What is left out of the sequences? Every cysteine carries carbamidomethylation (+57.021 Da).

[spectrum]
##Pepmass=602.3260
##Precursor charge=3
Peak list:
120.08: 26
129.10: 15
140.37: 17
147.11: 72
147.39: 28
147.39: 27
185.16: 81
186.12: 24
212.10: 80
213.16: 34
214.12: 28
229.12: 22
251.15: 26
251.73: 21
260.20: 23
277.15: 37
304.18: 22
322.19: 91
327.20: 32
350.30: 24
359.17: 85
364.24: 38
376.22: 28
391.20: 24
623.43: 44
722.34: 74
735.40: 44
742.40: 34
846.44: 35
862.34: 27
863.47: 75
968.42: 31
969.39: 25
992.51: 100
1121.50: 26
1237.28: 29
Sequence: LAHPTSDMDTLIHLLK
Confidence in the match: 0.90
Close rivals: nothing close
Chemical formula: C80H133N21O24S | Monoisotopic mass: 1803.9553 Da | Error: +0.5 ppm | Stretches of unproven order: A2-H3, P4-D7, M8-D9, T10-L11, I12-L14
What each peak is: 129.10 (y1-18), 147.11 (y1), 260.20 (y2), 304.18 (b3-18), 322.19 (b3), 364.24 (internal LIH), 623.43 (y5), 722.34 (b7), 742.40 (y13(2+)), 846.44 (y15(2+)), 968.42 (b9)

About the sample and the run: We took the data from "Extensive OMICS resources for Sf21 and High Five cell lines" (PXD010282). Species in the dataset: Spodoptera frugiperda and Trichoplusia ni. Sample conditions: strain: High Five; material: cells; extract: tryptic peptides, high pH reversed-phase prefractionated; method: MaxQuant Andromeda peak list, HCD FTMS. Enzymatic digestion was performed using trypsin. Multiply charged fragments may be listed at their singly charged m/z, since the data were charge-deconvoluted.